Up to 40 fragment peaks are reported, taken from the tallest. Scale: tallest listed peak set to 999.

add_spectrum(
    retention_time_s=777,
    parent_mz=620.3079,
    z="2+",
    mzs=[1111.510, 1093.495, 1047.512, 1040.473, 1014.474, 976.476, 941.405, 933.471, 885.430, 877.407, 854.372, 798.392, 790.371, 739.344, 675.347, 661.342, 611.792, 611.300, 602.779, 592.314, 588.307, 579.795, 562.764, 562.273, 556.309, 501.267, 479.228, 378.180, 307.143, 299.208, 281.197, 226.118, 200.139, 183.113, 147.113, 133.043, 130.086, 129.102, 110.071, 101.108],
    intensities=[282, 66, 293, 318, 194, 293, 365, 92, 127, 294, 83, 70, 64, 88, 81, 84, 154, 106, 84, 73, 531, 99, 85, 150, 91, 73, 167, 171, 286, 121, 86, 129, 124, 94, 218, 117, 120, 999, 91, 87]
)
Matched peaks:
147.113: y(1)
307.143: y(2)
378.180: y(3)
479.228: y(4)
592.314: y(5)
739.344: y(6)
854.372: y(7)
941.405: y(8)
1040.473: y(9)
1111.510: y(10)
200.139: b(2)
299.208: b(3)
501.267: b(5)
933.471: b(9)
1093.495: b(10)
129.102: y(1)-H2O
130.086: y(1)-NH3
675.347: y(6)-CH4SO
790.371: y(7)-CH4SO
877.407: y(8)-CH4SO
976.476: y(9)-CH4SO
1047.512: y(10)-CH4SO
183.113: b(2)-NH3
281.197: b(3)-H2O
101.108: a(1)
588.307: prec-CH4SO++
611.300: prec-H2O++
611.792: prec-NH3++
133.043: imm C(cam)
Top candidate: KAVSDM[Oxidation]LTAC[Carbamidomethyl]K
Certainty: high
Next best: none close
Chemical formula: C50H90N14O18S2
Error: +1.1 ppm
Intensity explained: 83%
Bond coverage: 10 of 10
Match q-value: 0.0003
Observed mass: 1238.601 Da
Residues the ladder does not order: none

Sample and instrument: This sample is of Homo sapiens origin. Experimental condition: material: right atrium biopsy; clinical group: mitral valve regurgitation; fraction: 10. Cleavage enzyme: trypsin. Run on Q Exactive, fragmented with HCD.